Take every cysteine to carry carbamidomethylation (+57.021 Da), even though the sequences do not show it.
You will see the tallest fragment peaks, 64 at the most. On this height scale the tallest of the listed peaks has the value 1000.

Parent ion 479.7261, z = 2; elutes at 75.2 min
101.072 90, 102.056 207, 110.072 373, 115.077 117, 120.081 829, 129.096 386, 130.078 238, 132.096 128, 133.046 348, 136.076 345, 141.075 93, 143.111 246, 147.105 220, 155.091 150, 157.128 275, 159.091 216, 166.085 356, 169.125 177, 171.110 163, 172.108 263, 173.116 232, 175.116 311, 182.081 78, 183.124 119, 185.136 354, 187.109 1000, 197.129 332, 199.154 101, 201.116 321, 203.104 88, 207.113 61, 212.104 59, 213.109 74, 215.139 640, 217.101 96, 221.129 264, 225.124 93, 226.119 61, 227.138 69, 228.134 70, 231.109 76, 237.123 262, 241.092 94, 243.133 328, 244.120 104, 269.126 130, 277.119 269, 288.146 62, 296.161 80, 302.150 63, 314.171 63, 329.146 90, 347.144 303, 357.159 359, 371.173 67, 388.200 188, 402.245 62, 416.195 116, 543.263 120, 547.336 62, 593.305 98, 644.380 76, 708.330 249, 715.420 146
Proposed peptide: GGPGFPVCPA
Posterior probability: 98%
Mods: only the fixed ones
Calculated mass: 957.4378 Da
Share of listed intensity explained: 21%
Bonds covered: 5 of 9
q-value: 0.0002
Species: Homo sapiens
Measured neutral mass: 957.438 Da
Cleavage: one end was not made by the enzyme
Order not fixed by the main ion series: G1-P3, P6-V7, P9-A10
Fragment annotation: 120.08 -> Imm-F, 187.11 -> y2, 212.10 -> b3, 269.13 -> b4, 347.14 -> y3, 388.20 -> a5, 416.20 -> b5, 543.26 -> y5

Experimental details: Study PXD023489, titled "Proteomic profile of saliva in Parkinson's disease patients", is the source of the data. The biological material was derived from Homo sapiens. Sample conditions: material: saliva. Protease used: trypsin. Instrument for these spectra: Q Exactive.